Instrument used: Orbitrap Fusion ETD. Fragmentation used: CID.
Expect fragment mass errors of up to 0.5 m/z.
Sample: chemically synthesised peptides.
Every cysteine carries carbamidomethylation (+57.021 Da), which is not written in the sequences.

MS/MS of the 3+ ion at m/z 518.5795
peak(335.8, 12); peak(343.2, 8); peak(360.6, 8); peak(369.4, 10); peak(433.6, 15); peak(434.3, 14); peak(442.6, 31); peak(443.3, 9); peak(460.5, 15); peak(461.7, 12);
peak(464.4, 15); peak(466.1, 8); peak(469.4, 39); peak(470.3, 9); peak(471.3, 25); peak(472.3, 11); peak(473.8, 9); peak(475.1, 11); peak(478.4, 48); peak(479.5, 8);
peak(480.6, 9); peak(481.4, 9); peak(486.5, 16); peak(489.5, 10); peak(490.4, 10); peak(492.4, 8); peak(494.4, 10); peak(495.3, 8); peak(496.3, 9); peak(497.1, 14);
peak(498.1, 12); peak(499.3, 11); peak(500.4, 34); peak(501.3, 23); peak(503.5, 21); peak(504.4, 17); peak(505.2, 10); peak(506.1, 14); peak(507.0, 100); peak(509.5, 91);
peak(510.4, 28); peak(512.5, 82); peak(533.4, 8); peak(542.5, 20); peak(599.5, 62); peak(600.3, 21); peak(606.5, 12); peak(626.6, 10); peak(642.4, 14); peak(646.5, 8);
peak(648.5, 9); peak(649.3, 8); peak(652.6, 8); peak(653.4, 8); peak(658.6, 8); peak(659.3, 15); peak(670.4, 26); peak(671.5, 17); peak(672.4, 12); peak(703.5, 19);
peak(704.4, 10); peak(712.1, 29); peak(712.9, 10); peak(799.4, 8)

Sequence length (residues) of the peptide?
14 residues in total.

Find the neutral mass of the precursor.
Using (m/z − 1.00728) × 3, the mass is 1552.717 Da.

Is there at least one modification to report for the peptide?
No modification to report.

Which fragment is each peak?
y3 (343.2); b8^2+ (442.6); y4 (471.3); y4 iso1 (472.3); b9^2+ (478.4); prec-H2O^3+ (512.5); b10^2+ (542.5); y5 (599.5); y5 iso1 (600.3); b11^2+ (606.5); y6 (670.4); b13^2+ (712.1); y7 (799.4)

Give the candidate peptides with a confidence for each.
QEHSGSEEAQKPNL, 99%

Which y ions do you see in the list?
y3, y4, y5, y6 and y7.